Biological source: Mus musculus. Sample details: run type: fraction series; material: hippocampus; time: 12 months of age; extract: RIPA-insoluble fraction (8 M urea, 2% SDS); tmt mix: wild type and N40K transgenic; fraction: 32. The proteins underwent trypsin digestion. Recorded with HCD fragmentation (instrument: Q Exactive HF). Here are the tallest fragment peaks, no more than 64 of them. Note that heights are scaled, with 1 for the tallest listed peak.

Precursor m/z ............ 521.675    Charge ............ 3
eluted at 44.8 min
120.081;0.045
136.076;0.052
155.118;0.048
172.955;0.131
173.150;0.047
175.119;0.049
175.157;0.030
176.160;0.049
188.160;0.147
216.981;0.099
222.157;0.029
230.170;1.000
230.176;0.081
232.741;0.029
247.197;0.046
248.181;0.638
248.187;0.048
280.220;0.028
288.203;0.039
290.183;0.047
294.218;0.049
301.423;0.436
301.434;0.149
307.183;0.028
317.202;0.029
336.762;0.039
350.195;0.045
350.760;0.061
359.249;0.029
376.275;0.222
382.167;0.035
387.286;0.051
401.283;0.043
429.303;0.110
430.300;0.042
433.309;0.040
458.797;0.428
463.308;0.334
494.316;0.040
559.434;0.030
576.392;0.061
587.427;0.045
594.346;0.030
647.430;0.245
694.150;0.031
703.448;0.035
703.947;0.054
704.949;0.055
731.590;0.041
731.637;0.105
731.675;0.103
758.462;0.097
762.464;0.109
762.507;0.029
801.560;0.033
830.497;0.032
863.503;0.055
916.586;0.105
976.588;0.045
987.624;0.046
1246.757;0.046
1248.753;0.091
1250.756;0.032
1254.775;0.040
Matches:
  [TMT6plex]-K[TMT6plex]LTN[Deamidated]ALSK[TMT6plex] (prob. 0.99)
Molecular formula: C62[13C]12H130N13[15N]3O19 | Bonds covered: 7 of 7 | Species: Mus musculus | Observed mass: 1562.003 Da | Residues the ladder does not order: none
Annotation: {"y1": 376.275, "y2": 463.308, "y3": 576.392, "y4": 647.430, "y6": 863.503, "y7": 976.588, "b1": 587.427, "b1^2": 294.218, "b2^2": 350.760, "b3": 801.560, "b3^2": 401.283, "b4": 916.586, "b4^2": 458.797, "b5": 987.624, "b5^2": 494.316, "y1-17": 359.249, "a1": 559.434, "cleaved tag": 230.170}